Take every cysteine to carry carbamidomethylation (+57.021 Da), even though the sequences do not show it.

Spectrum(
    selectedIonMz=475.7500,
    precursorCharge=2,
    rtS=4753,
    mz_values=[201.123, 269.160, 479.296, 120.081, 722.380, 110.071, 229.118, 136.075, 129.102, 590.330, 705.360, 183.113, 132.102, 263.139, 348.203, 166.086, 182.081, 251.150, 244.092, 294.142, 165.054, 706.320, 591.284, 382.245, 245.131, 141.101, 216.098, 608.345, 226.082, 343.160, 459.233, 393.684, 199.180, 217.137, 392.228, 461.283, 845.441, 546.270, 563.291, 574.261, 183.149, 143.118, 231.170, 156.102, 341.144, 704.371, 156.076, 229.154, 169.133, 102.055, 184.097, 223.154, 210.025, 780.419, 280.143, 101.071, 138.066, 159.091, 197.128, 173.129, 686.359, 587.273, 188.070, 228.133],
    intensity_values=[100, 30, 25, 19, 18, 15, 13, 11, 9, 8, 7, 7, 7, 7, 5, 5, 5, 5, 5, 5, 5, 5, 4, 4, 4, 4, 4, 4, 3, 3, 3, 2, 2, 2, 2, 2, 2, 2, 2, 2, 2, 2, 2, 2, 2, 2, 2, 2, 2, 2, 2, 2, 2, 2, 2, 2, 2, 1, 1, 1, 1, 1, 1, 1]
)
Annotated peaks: 132.102 (y1 +L) | 269.160 (y2 +H) | 382.245 (y3 +L) | 479.296 (y4 +P) | 608.345 (y5 +E) | 722.380 (y6 +N) | 229.118 (b2 +DL) | 343.160 (b3 +N) | 251.150 (y2-H2O) | 461.283 (y4-H2O) | 590.330 (y5-H2O) | 704.371 (y6-H2O) | 705.360 (y6-NH3) | 201.123 (a2) | 216.098 (NE-CO internal) | 226.082 (NE-H2O internal) | 228.133 (LN internal) | 244.092 (NE internal) | 341.144 (NEP internal) | 348.203 (PLH internal) | 102.055 (immonium E) | 110.071 (immonium H)
Call: DLNEPLHL (confident)
Elemental formula: C42H67N11O14
Precursor mass error: -1.5 ppm
Explained intensity: 65%
Bond coverage: 6 of 7
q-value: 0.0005
Protein's organism: Homo sapiens
Stretches of unproven order: D1-L2

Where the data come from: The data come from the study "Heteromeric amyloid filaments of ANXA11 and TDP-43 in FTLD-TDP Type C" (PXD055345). The sample analysed here came from Homo sapiens. Conditions of this sample: material: prefrontal cortex, sarkosyl-insoluble filament extract; clinical group: FTLD-TDP type C; extract: sarkosyl-insoluble, chymotrypsin digest; fraction: 1. The proteins were cleaved with chymotrypsin. The instrument in this experiment was Q Exactive Plus; ions were fragmented by HCD.